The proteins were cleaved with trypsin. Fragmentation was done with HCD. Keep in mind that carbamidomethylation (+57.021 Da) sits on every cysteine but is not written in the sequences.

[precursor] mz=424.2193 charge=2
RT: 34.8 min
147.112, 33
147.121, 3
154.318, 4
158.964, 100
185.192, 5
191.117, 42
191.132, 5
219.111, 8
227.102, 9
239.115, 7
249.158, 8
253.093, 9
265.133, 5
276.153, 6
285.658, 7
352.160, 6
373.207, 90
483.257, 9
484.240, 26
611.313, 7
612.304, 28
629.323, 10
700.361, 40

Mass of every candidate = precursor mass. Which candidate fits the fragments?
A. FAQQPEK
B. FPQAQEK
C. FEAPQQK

Choice A, FAQQPEK. Matched fragment ions of the b and y series: 6 for A, 3 for B and 2 for C.

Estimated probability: 99%
Fragment matches: 147.112 is y1 | 276.153 is y2 | 373.207 is y3 | 629.323 is y5 | 700.361 is y6 | 219.111 is b2 | 483.257 is y4-H2O | 484.240 is y4-NH3 | 611.313 is y5-H2O | 191.117 is a2 | 227.102 is int(PE)